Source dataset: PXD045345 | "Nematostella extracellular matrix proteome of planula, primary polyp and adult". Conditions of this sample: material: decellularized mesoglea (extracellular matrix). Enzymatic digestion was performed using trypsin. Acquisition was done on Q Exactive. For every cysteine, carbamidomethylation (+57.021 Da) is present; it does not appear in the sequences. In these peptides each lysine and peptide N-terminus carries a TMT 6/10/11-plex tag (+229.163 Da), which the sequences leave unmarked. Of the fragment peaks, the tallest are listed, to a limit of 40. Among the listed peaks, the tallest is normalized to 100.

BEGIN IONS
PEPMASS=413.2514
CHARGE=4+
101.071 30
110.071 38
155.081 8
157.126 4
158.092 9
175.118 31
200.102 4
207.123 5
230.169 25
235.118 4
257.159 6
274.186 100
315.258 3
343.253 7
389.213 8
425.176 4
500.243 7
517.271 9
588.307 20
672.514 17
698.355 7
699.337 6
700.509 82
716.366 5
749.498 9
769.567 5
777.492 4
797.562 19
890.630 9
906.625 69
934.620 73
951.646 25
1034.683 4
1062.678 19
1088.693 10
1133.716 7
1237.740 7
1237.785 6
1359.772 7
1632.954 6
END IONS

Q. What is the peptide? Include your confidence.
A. LKPHQAQDVR
Certainty: near certain, 99%

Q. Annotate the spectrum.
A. y1 175.118; y2 274.186; y3 389.213; y4 517.271; y5 588.307; y6 716.366; b1 343.253; b2 700.509; b3 797.562; b4 934.620; b5 1062.678; b6 1133.716; y1-NH3 158.092; y2-NH3 257.159; y4-NH3 500.243; y6-H2O 698.355; y6-NH3 699.337; b8-NH3 1359.772; a1 315.258; a2 672.514; a3 769.567; a4 906.625; a5 1034.683; int QA 200.102; int PH-CO 207.123; int PH 235.118; immonium Q 101.071; immonium H 110.071; cleaved tag 230.169

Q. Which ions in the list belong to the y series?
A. y1, y2, y3, y4, y5 and y6.